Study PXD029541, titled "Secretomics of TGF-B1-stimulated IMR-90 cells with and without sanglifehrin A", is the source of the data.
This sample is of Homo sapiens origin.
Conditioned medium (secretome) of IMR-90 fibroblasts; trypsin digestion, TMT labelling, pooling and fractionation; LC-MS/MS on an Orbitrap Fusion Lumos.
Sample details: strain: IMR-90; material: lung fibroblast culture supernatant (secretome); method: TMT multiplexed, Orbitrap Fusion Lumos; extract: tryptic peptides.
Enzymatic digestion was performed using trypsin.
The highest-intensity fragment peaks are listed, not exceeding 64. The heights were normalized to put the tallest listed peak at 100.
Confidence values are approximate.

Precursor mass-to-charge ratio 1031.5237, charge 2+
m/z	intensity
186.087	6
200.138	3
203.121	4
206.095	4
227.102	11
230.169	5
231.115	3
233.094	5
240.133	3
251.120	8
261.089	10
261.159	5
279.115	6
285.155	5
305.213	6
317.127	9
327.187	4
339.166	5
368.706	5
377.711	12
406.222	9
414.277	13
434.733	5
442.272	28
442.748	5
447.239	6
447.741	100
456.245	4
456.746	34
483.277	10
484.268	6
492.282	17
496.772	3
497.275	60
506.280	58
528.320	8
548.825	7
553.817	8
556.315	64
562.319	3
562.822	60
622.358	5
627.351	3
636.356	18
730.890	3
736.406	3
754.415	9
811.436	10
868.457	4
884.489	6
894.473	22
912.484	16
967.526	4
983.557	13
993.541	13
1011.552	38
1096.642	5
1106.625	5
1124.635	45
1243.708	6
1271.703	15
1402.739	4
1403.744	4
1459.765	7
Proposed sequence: [TMTpro]-HNPTGTVLFMGQVMEP (very strong)
PTMs: a TMTpro tag on the N-terminus; Monoisotopic mass: 2061.0348 Da; Share of listed intensity explained: 57%; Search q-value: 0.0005; Source protein: Plasminogen activator inhibitor 1 (SERPINE1, P05121); Measured neutral mass: 2061.033 Da; Order not fixed by the main ion series: P3-T4, Q12-P16
What each peak is: 442.272 = b1; 556.315 = b2; 754.415 = b4; 811.436 = b5; 912.484 = b6; 1011.552 = b7; 1124.635 = b8; 562.822 = b8(2+); 1271.703 = b9; 636.356 = b9(2+); 1402.739 = b10; 1459.765 = b11; 227.102 = y2-18; 736.406 = b4-18; 894.473 = b6-18; 993.541 = b7-18; 1106.625 = b8-18; 553.817 = b8-18(2+); 627.351 = b9-18(2+); 414.277 = a1; 528.320 = a2; 884.489 = a6; 983.557 = a7; 1096.642 = a8; 1243.708 = a9; 186.087 = internal GQ; 203.121 = internal VM-28; 231.115 = internal VM; 233.094 = internal ME-28; 251.120 = internal FM-28; 261.089 = internal ME; 261.159 = internal LF; 279.115 = internal FM; 285.155 = internal GQV; 317.127 = internal MGQ; 456.245 = internal PTGTV; 305.213 = intact tag; 1403.744 = b10 13C